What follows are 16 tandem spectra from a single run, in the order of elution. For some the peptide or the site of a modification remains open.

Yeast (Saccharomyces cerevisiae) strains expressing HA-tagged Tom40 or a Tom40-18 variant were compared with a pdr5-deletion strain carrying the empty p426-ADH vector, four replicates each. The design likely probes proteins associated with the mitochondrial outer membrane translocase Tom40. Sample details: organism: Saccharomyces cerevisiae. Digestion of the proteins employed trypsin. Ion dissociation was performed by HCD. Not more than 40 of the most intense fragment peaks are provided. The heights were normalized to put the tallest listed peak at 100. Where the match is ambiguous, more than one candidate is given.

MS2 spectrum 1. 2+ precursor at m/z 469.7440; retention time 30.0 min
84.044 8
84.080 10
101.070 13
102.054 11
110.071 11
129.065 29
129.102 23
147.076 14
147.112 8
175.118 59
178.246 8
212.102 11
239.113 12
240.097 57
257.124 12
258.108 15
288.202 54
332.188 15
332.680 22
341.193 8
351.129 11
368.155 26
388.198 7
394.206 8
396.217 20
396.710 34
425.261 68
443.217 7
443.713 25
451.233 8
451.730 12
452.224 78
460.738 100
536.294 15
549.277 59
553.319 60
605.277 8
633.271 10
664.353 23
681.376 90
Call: EQQQHLR [99%]
Marked peaks:
84.044	imm. E-H2O
101.070	imm. Q
102.054	a1
110.071	imm. H
175.118	y1
240.097	b2-H2O
257.124	internal QQ
258.108	b2
288.202	y2
332.680	y5-NH3++
341.193	y5++
368.155	b3-H2O
396.710	y6-NH3++
425.261	y3
460.738	prec-H2O++
536.294	y4-NH3
553.319	y4
633.271	b5-H2O
664.353	y5-NH3
681.376	y5

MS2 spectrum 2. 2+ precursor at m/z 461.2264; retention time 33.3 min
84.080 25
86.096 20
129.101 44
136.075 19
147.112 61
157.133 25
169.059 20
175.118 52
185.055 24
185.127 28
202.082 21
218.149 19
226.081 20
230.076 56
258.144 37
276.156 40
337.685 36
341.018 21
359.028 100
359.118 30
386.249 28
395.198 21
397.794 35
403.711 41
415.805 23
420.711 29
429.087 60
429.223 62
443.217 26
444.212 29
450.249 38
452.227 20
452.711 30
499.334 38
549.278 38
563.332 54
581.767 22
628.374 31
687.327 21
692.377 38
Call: DNEIM(+15.99)KR [99%]
Marked peaks:
84.080	imm. K-NH3
86.096	imm. L/I
175.118	y1
202.082	a2
230.076	b2
337.685	y5-H2O++
359.118	b3
386.249	y3-CH4SO
395.198	y6-NH3++
403.711	y6++
429.223	prec-CH4SO++
450.249	y3
452.711	prec-NH3++
499.334	y4-CH4SO
563.332	y4
628.374	y5-CH4SO
692.377	y5

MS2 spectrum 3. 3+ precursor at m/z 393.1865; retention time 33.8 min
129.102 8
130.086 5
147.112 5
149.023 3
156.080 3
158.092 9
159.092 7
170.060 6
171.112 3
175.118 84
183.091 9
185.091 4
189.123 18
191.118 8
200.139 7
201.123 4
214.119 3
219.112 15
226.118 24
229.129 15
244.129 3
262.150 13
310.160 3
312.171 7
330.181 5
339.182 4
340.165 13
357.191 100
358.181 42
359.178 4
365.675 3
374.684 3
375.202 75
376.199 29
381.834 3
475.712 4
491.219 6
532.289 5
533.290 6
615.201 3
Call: NLSDEKNDSR [99%]
Marked peaks:
158.092	y1-NH3
175.118	y1
200.139	a2
262.150	y2
310.160	y5++
365.675	y6-H2O++
374.684	y6++
475.712	y8++
491.219	y4

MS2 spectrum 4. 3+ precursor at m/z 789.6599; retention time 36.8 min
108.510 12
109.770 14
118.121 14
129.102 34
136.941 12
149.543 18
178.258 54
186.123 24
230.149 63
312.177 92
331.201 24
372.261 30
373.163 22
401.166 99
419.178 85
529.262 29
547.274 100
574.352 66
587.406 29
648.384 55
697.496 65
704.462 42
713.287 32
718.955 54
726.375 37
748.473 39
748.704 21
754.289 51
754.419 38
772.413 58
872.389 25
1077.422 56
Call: NVPHGC[+71.0371]EGSEDNGQSDDKDHR [60%]; or something unlisted [40%]
Marked peaks:
186.123	a2
312.177	y2
872.389	y7
1077.422	y19++

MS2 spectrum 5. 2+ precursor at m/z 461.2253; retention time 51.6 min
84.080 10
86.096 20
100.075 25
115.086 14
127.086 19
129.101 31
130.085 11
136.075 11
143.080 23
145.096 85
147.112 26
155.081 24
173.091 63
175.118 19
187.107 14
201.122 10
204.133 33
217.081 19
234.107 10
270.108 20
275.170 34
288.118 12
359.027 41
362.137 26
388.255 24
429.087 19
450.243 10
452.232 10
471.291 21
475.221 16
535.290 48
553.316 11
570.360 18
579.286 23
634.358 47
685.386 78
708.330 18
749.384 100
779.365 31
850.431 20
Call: AAAEEFQR [90%]
Marked peaks:
115.086	a2
143.080	b2
175.118	y1
450.243	y3
579.286	y4
708.330	y5
779.365	y6
Probable co-eluting peptide: ATDVM(+15.99)LAGK (2+, m/z 461.24): y1 147.112, b2 173.091, y2 204.133, y3 275.170, b3 288.118, y4 388.255, y5 535.290, y6 634.358, y7 749.384, y8 850.431

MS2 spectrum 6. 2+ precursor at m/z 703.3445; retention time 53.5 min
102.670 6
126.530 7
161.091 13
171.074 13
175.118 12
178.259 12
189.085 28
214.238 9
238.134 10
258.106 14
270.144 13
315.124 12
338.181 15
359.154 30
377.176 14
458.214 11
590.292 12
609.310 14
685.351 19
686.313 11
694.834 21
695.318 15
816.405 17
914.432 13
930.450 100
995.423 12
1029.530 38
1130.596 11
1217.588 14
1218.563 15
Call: STSTVNLNNHYR [99%]
Marked peaks:
161.091	a2
171.074	b2-H2O
175.118	y1
189.085	b2
258.106	b3-H2O
338.181	y2
359.154	b4-H2O
458.214	y3-NH3
609.310	y10++
685.351	b7-H2O
686.313	y5-NH3
694.834	prec-NH3++
816.405	y6
914.432	b9-NH3
930.450	y7
1029.530	y8
1217.588	y10

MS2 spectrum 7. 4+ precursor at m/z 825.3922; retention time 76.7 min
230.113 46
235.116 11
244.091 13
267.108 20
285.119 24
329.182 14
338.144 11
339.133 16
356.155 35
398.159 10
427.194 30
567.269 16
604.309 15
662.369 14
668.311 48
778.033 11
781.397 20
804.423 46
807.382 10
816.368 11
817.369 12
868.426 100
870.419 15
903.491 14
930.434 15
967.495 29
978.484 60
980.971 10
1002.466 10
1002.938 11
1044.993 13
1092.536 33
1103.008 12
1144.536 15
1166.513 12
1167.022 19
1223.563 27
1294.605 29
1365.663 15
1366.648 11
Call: TQVPHVYTMSPTKEEMTQNEVSITC[+71.0371]M[+15.9949]VK [90%]
Marked peaks:
230.113	b2
244.091	internal NE
329.182	b3
567.269	y4
604.309	y5-CH4SO
662.369	b6
668.311	y5
778.033	b20+++
781.397	y6
804.423	y7-CH4SO
868.426	y7
903.491	y8-CH4SO
930.434	b16++
967.495	y8
980.971	b17++
1044.993	b18++
1144.536	b10
1166.513	b20++
1167.022	b20++ isotope
1366.648	b24++

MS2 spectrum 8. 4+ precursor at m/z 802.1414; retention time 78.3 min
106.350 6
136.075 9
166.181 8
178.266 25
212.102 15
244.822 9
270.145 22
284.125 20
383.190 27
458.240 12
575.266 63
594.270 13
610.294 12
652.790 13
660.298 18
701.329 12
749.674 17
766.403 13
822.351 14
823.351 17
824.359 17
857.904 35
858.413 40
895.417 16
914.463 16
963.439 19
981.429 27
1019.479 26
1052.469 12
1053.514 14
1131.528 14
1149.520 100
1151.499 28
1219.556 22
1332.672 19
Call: ASAPGEVPQIAVSNHGDEAIIPASAYSDSSHK [60%]; or something unlisted [40%]
Marked peaks:
136.075	imm. Y
212.102	b3-H2O
284.125	internal PGE
458.240	y4
575.266	y11++
660.298	y6
823.351	y7
824.359	y7 isotope
981.429	y9
1052.469	y10
1131.528	y11-H2O
1149.520	y11

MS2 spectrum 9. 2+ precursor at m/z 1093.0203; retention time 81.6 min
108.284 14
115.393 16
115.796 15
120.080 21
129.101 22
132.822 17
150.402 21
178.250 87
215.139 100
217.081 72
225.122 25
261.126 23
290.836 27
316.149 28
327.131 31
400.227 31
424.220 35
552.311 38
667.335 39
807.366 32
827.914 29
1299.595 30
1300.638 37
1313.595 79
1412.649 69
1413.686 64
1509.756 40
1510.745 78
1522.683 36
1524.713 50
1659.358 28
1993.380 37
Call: SEIDSLQVC[+71.0371]EETIDKNYK [90%]
Marked peaks:
129.101	y1-H2O
217.081	b2
316.149	internal IDS
424.220	y3
552.311	y4
667.335	y5
1313.595	y10
1412.649	y11

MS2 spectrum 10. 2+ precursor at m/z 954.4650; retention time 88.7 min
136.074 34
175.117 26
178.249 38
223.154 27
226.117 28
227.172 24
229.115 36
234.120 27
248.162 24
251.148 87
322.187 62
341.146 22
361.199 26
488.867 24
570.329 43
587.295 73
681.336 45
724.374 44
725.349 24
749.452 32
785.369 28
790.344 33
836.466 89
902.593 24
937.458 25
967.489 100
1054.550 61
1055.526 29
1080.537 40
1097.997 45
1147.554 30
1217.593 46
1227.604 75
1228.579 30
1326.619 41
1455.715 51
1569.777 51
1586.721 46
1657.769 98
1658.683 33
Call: LHAMEVFLNEHPEWR [99%]
Marked peaks:
175.117	y1
223.154	a2
251.148	b2
322.187	b3
361.199	y2
587.295	y4
681.336	b6
785.369	y12-NH3++
1055.526	b9
1080.537	y8
1227.604	y9
1455.715	y11
1586.721	y12
1657.769	y13

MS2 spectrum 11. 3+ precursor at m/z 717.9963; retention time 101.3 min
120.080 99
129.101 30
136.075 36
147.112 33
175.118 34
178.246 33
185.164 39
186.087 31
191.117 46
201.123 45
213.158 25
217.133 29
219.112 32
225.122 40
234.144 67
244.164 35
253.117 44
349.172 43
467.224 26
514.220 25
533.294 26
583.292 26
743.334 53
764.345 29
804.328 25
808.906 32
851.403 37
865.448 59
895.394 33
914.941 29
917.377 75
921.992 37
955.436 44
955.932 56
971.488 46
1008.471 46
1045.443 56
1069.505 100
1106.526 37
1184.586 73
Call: DIDKYEMLVQC[+71.0371]FEYER [90%]
Marked peaks:
120.080	imm. F
136.075	imm. Y
175.118	y1
201.123	a2
467.224	y3
514.220	y7-H2O++
743.334	y5
764.345	b6
895.394	b7
917.377	y6
1008.471	b8
1045.443	y7

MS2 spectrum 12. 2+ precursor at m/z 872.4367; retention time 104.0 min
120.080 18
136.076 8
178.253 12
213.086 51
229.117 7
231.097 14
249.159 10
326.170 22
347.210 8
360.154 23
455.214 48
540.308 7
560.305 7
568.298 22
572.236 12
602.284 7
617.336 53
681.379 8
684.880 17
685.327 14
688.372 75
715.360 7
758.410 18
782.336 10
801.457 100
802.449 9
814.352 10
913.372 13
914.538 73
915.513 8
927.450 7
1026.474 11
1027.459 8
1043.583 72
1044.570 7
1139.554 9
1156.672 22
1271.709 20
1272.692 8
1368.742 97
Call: LYGASLLLMYDGDANK [90%]
Marked peaks:
136.076	imm. Y
249.159	a2
782.336	y7
913.372	y8
1026.474	y9
1139.554	y10

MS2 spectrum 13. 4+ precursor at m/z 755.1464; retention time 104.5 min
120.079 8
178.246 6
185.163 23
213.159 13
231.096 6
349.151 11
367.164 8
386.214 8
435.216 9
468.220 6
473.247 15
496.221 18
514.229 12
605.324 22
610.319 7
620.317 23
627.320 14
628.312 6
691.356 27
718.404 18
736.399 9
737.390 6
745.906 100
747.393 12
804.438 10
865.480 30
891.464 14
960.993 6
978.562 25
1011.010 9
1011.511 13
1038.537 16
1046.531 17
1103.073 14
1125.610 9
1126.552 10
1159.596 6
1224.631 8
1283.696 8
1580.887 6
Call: VLTEQEILATSDHPFIVTLYHSFQTK [90%]
Marked peaks:
120.079	imm. F
185.163	a2
213.159	b2
610.319	y5
1011.010	y17++
1011.511	y17++ isotope
1046.531	y18++
1103.073	y19++

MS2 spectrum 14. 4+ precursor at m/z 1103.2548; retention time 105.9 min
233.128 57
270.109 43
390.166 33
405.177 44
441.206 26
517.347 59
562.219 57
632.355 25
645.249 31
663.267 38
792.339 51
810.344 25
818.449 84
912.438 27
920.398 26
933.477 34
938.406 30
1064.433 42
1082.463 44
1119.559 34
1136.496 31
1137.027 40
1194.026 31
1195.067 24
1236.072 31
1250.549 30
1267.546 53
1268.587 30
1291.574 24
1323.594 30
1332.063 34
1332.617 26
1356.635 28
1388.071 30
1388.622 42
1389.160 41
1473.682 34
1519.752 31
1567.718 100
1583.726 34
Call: DGPYETFQGSPASQGILQFDM(+15.99)WDQKPYGMWDWDTLRK [65%]; or DGPYETFQGSPASQGILQFDMWDQKPYGM(+15.99)WDWDTLRK [25%]
The fragments leave the site open.
Marked peaks (top candidate):
270.109	b3
390.166	internal PYE
517.347	y4
562.219	b5
645.249	b6-H2O
663.267	b6
810.344	b7
818.449	y6
912.438	y14++
933.477	y7
938.406	b8
1064.433	b10-H2O
1082.463	b10
1119.559	y8
1194.026	y18++
1250.549	b12
1267.546	y19++
1567.718	y12

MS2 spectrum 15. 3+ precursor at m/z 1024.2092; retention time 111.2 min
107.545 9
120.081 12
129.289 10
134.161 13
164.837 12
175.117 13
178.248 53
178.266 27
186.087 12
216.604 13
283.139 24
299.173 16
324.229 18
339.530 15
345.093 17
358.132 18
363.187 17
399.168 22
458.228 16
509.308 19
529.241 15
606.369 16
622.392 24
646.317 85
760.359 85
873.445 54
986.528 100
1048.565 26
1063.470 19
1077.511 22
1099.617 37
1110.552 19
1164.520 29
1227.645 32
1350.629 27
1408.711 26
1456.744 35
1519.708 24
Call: NAPLLLSEFTGSASLLNDGAIIINPWDTK [90%]
Marked peaks:
120.081	imm. F
186.087	b2
283.139	b3
324.229	internal PLL
358.132	internal NDGA
363.187	y3
399.168	internal PWD
509.308	b5
622.392	b6
646.317	y5
760.359	y6
873.445	y7
986.528	y8
1099.617	y9
1456.744	y13

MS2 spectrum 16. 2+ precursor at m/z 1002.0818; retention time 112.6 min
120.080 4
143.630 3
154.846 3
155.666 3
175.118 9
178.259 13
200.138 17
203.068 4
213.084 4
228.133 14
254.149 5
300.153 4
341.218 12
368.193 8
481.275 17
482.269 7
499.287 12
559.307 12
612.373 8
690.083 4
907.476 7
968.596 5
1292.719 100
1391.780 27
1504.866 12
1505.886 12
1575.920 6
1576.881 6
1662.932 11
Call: NILSAIVPLYTTLLNTTR [90%]
Marked peaks:
175.118	y1
200.138	a2
228.133	b2
341.218	b3
481.275	b5-H2O
482.269	b5-NH3
499.287	b5
612.373	b6
1292.719	y11
1391.780	y12
1504.866	y13
1575.920	y14
1662.932	y15